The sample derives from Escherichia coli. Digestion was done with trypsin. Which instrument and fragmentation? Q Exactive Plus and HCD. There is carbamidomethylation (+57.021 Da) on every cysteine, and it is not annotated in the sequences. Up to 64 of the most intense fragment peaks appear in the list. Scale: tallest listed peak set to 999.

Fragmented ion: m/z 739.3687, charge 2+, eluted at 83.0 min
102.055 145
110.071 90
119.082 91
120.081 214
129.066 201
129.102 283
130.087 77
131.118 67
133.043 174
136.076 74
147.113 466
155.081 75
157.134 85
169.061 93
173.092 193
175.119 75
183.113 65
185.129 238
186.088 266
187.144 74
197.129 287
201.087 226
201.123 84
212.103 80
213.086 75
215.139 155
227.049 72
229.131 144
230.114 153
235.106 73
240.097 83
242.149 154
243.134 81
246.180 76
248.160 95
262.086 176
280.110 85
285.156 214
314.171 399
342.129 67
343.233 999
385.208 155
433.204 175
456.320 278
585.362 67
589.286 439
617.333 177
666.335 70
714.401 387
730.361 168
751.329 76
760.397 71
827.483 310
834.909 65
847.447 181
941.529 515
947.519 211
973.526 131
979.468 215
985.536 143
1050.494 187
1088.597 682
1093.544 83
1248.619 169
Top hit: GATCFNLEELPVK
Confidence: almost certain, 99%
Mods: only the fixed ones
Formula: C65H104N16O21S
Calculated mass: 1476.7283 Da
Mass error: -3.7 ppm
Protein: Deoxyribose operon repressor (deoR, P0ACK7)
Organism: Escherichia coli
Fragment ions: 343.233 (y3) | 1088.597 (y9) | 941.529 (y8) | 147.113 (y1) | 714.401 (y6) | 827.483 (y7) | 197.129 (int(PV)) | 129.102 (y1-H2O) | 456.320 (y4) | 120.081 (Imm-F) | 129.066 (b2) | 173.092 (int(AT)) | 262.086 (int(TC)) | 133.043 (Imm-C(cam)) | 1248.619 (y10) | 730.361 (parent-H2O++) | 215.139 (int(LE-CO)) | 230.114 (b3) | 102.055 (Imm-E) | 243.134 (int(LE)) | 212.103 (b3-H2O) | 130.087 (y1-NH3) | 246.180 (y2) | 155.081 (int(AT-H2O)) | 666.335 (y11-H2O++) | 585.362 (y5)